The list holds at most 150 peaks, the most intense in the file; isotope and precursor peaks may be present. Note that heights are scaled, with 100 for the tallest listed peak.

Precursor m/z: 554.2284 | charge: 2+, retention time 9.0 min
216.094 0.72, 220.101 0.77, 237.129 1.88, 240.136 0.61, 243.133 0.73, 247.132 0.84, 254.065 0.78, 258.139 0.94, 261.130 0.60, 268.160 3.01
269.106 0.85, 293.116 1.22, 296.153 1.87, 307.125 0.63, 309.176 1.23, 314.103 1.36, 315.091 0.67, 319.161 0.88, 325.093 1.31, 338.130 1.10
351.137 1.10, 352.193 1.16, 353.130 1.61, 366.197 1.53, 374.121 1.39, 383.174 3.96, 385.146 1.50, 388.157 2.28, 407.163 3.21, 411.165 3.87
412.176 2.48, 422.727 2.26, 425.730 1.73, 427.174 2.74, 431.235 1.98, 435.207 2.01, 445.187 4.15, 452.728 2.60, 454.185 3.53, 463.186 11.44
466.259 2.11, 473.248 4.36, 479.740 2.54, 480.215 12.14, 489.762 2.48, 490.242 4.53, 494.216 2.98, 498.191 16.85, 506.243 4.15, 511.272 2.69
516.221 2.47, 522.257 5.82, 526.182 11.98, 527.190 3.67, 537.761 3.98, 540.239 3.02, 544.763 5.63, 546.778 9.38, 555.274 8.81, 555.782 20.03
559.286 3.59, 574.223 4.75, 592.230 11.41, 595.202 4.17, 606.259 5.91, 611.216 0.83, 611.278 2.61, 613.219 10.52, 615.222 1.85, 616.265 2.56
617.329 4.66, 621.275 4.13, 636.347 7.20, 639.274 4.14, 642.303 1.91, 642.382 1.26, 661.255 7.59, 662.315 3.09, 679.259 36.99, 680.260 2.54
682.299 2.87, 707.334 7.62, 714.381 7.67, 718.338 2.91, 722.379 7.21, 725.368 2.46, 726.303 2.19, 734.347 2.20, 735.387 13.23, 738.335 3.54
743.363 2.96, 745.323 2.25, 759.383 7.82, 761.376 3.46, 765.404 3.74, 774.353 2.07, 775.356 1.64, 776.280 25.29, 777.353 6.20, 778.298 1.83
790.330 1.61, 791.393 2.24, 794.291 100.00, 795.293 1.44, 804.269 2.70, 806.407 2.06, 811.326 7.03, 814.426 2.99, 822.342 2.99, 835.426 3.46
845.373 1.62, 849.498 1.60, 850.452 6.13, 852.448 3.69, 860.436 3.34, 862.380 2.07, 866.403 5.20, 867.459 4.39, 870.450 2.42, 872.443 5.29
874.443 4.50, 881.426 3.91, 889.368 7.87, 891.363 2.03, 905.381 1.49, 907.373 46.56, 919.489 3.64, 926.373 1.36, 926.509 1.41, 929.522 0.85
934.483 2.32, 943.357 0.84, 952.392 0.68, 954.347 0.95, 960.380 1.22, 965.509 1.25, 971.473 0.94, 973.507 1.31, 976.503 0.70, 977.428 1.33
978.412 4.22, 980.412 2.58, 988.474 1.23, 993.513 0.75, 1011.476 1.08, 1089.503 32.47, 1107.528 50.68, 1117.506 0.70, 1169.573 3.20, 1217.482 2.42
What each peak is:
269.106: y2
463.186: y4
592.230: y5
679.259: y6
794.291: y7
907.373: y8
454.185: y8^2
978.412: y9
516.221: b5
926.373: b9
388.157: y3-18
445.187: y4-18
574.223: y5-18
661.255: y6-18
776.280: y7-18
889.368: y8-18
960.380: y9-18
296.153: b3-18
411.165: b8-18^2
680.260: y6 iso1
795.293: y7 iso1
Rank 1: EAIDSEGHSY, probability 99%
Formula: C46H66N12O20 | Precursor mass error: -8.5 ppm | Explained intensity: 36% | Cleavages seen: 8 of 9 | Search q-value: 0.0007 | Taxon: Homo sapiens | Observed mass: 1106.442 Da | Order not fixed by the main ion series: G7-H8

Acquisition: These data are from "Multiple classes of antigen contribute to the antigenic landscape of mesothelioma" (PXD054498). This one is from Homo sapiens. Recorded for this sample: material: pleural effusion cells; clinical group: epithelioid malignant pleural mesothelioma; extract: HLA class I peptides (W6/32 immunoprecipitation). Take into account that no protease digestion was applied to these peptides. The peptides were measured on Bruker Daltonics timsTOF series.